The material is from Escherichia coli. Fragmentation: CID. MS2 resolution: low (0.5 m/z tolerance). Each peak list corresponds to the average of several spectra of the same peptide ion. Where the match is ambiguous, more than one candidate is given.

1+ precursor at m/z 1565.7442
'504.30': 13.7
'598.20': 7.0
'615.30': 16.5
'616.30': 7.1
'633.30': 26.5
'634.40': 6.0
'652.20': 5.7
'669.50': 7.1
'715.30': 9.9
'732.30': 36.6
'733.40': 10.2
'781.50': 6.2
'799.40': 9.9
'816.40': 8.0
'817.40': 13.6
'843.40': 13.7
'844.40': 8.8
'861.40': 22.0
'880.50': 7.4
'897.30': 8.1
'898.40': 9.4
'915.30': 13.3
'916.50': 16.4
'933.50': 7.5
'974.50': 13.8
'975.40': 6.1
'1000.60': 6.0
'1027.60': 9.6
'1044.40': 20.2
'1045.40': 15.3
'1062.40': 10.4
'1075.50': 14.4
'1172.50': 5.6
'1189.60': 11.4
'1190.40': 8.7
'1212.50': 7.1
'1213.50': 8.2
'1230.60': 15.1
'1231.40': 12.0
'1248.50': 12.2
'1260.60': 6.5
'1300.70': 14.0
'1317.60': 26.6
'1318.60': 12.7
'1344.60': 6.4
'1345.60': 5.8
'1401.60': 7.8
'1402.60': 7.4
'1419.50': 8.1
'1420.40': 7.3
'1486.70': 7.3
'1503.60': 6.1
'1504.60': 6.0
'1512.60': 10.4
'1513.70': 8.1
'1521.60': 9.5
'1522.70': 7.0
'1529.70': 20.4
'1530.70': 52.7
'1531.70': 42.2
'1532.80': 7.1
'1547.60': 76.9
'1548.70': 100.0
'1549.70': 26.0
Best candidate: FTGANTLEVEGENGK [confident, 99%]
Molecular formula: C66H104N18O26 | Calculated monoisotopic mass: 1564.7369 Da | Matched intensity: 62% | Cleavages seen: 11 of 14 | Source protein: Dihydrolipoyl dehydrogenase (lpdA, P0A9P0) | Location: 119-133
Peak assignments:
y5: 504.30
y6 +E: 633.30
y7 +V: 732.30
y8 +E: 861.40
y9 +L: 974.50
y10 +T: 1075.50
y11 +N: 1189.60
y12 +A: 1260.60
y13 +G: 1317.60
b9: 933.50
b10 +E: 1062.40
b12 +GE: 1248.50
b14 +NG: 1419.50
y6-18: 615.30
y7-17: 715.30
y8-18: 843.40
b8-18: 816.40
b10-18: 1044.40
b12-18: 1230.60
b13-18: 1344.60
b14-18: 1401.60
precursor-18: 1547.60
precursor-17: 1548.70
y6-18 iso1: 616.30
y6 iso1: 634.40
y7 iso1: 733.40
y8-18 iso1: 844.40
y9 iso1: 975.40
b10-18 iso1: 1045.40
y11 iso1: 1190.40
b12-18 iso1: 1231.40
y13 iso1: 1318.60
b13-18 iso1: 1345.60
b14-18 iso1: 1402.60
b14 iso1: 1420.40